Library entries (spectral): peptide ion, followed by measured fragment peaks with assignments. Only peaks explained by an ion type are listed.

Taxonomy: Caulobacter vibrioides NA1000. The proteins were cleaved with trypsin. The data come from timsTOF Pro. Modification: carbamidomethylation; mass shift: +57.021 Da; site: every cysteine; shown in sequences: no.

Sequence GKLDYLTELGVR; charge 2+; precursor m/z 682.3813
pico 277.153 intens. 7 <int. YL>
pico 281.201 intens. 14 <b3-18>
pico 299.208 intens. 29 <b3>
pico 414.234 intens. 29 <b4>
pico 444.286 intens. 9 <y4>
pico 549.298 intens. 21 <a5>
pico 573.336 intens. 18 <y5>
pico 577.292 intens. 29 <b5>
pico 653.868 intens. 8 <y11(2+)>
pico 654.370 intens. 9 <y11(2+) iso1>
pico 672.365 intens. 6 <b6-18>
pico 673.379 intens. 100 <parent-18(2+)>
pico 690.385 intens. 12 <b6>
pico 787.462 intens. 94 <y7>
pico 791.428 intens. 15 <b7>
pico 920.469 intens. 11 <b8>
pico 950.530 intens. 74 <y8>
pico 1065.555 intens. 48 <y9>
pico 1178.631 intens. 7 <y10>
Certainty: 99%

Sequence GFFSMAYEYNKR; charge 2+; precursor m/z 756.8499
pico 235.106 intens. 3 <int. FS>
pico 303.212 intens. 4 <y2>
pico 352.162 intens. 10 <b3>
pico 400.223 intens. 2 <y3-17>
pico 411.201 intens. 3 <a4>
pico 417.257 intens. 7 <y3>
pico 421.185 intens. 7 <b4-18>
pico 439.199 intens. 13 <b4>
pico 472.231 intens. 5 <y7(2+)>
pico 552.226 intens. 5 <b5-18>
pico 580.320 intens. 15 <y4>
pico 641.281 intens. 3 <b6>
pico 645.800 intens. 2 <y10-18(2+)>
pico 709.360 intens. 23 <y5>
pico 872.429 intens. 35 <y6>
pico 926.431 intens. 2 <y7-17>
pico 943.463 intens. 39 <y7>
pico 1074.500 intens. 27 <y8>
pico 1144.522 intens. 3 <y9-17>
pico 1161.536 intens. 39 <y9>
pico 1308.604 intens. 38 <y10>
pico 1512.693 intens. 100 <parent>
Certainty: 99%